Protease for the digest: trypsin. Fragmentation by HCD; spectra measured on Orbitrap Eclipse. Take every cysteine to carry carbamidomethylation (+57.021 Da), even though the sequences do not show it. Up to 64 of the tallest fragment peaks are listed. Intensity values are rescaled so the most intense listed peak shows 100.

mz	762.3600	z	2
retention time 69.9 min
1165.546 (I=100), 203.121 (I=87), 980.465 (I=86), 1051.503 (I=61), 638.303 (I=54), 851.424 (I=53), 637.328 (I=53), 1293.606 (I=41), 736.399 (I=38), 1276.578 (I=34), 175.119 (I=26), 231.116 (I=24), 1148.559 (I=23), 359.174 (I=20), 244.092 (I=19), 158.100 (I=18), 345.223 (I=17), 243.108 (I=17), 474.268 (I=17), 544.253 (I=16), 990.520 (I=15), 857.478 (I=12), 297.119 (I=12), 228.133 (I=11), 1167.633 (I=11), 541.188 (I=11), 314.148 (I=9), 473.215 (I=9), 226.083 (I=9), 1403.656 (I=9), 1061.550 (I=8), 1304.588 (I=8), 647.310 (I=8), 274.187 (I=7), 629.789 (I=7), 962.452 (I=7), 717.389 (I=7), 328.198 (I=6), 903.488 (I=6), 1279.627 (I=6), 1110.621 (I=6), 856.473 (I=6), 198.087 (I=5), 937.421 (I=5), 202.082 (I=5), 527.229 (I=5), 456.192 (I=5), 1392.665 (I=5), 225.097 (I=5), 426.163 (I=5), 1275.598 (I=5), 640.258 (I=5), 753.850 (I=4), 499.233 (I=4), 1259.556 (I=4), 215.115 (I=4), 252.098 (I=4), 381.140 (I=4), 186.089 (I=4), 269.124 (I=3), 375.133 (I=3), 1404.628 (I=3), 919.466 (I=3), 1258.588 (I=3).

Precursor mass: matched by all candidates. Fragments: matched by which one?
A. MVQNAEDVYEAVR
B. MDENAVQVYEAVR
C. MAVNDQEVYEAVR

MVQNAEDVYEAVR, labeled A.

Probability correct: 99%
Peak identities: y1 = 175.119; internal NA = 186.089; a2 = 203.121; internal QN-CO = 215.115; internal VQ = 228.133; b2 = 231.116; internal QN = 243.108; y2 = 274.187; internal QNA = 314.148; y3-NH3 = 328.198; y3 = 345.223; b3 = 359.174; b4-NH3 = 456.192; b4 = 473.215; y4 = 474.268; b5-NH3 = 527.229; b5 = 544.253; y5 = 637.328; y11-H2O^2 = 638.303; y11^2 = 647.310; y6 = 736.399; prec-NH3^2 = 753.850; y7 = 851.424; y8-H2O = 962.452; y8 = 980.465; y9 = 1051.503; y10 = 1165.546; y11-H2O = 1275.598; y11-NH3 = 1276.578; y11 = 1293.606; y12 = 1392.665